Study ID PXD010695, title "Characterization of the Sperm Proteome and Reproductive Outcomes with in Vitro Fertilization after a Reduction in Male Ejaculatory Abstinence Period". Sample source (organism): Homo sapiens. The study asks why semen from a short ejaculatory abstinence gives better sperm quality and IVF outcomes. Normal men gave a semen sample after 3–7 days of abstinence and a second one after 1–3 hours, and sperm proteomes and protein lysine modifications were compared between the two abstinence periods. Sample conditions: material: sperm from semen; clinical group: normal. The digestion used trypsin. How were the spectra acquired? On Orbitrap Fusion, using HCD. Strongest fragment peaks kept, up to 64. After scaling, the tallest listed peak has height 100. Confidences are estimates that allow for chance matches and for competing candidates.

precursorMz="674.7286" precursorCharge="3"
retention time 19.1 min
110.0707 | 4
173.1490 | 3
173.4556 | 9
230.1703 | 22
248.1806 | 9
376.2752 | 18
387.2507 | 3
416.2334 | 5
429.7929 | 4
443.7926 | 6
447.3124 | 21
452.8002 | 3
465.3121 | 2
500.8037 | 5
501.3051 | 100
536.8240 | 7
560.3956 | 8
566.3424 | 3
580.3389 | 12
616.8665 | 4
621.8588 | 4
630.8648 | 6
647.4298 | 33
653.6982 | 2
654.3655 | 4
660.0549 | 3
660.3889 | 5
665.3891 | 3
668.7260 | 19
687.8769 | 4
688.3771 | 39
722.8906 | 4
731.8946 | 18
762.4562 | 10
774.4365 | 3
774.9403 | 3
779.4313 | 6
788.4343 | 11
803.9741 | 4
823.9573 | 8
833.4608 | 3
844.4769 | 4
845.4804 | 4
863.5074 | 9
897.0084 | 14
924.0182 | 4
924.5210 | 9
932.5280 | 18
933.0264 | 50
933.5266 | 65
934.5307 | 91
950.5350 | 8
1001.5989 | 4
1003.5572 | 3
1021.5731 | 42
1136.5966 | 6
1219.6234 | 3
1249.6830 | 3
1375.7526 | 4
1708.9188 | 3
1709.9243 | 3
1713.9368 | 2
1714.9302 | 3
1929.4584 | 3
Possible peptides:
1) (tmt)-GEK(tmt)IN(deam)ASTDSLAK(tmt)	very strong, 99%
Calculated monoisotopic mass: 2021.1613 Da
Cleavages seen: 11 of 12
Protein: A-kinase anchor protein 4 (AKAP4, Q5JQC9)
Species: Homo sapiens
Peak assignments:
501.3051 → b5++
1021.5731 → y8+
688.3771 → b9++
647.4298 → y4+
230.1703 → intact tag
447.3124 → y2+
668.7260 → prec-H2O+++
932.5280 → y7-H2O+
376.2752 → y1+
731.8946 → b10++
580.3389 → b7++
788.4343 → b11++
762.4562 → y5+
863.5074 → y6+
560.3956 → y3+
823.9573 → b12++
950.5350 → y7+
536.8240 → b6++
1136.5966 → y9+
443.7926 → b4++
630.8648 → b8++
779.4313 → b11-H2O++
416.2334 → b2+
722.8906 → b10-H2O++
1001.5989 → b5+
1375.7526 → b9+
803.9741 → y11++
621.8588 → b8-H2O++
387.2507 → b3++
1249.6830 → y10+
1003.5572 → y8-H2O+